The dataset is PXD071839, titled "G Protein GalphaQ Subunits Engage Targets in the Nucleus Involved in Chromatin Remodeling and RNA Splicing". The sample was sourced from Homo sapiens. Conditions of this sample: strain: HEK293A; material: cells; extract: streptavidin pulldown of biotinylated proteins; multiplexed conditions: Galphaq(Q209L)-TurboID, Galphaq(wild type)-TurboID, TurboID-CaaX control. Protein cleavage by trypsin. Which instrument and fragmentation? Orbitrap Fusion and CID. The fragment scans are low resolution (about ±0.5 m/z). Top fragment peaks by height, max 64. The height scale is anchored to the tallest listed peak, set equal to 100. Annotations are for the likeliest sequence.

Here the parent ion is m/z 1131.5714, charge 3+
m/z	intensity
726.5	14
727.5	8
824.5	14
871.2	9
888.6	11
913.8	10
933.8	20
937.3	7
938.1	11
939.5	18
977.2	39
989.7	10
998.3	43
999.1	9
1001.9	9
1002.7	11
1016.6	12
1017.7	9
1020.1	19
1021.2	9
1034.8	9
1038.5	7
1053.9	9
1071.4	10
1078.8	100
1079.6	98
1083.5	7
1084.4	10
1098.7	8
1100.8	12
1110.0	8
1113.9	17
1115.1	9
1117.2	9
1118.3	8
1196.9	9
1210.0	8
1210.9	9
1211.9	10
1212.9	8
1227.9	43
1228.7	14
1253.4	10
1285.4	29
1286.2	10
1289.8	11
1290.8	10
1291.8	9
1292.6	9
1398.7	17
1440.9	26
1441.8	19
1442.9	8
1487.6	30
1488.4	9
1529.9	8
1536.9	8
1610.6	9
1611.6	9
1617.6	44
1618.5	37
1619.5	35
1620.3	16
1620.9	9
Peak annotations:
* 888.6 = y8
* 1440.9 = y13
* 933.8 = y17++
* 998.3 = y18++ +E
* 1227.9 = y23++
* 1285.4 = y24++ +D
* 1487.6 = y28++
* 824.5 = b5
* 939.5 = b6 +D
* 1038.5 = b7 +V
* 1398.7 = b11
* 871.2 = b14++ +EGR
* 977.2 = b16++ +PD
* 1196.9 = b20++
* 1253.4 = b21++ +L
* 1098.7 = y10-NH3
* 1441.8 = y13 isotope
Proposed peptides:
1) (+304.21)-DAAFDDVSGTDEGRPDLLVNLPGELESTR, 0.90
Modified residues: a TMTpro tag on the N-terminus
Formula: C138[13C]7H231N37[15N]2O54
Intensity explained: 33%
Species: Homo sapiens
Order not fixed by the main ion series: A2-D5, S8-D11, G13-R14, P15-D16, L17-N20, P22-R29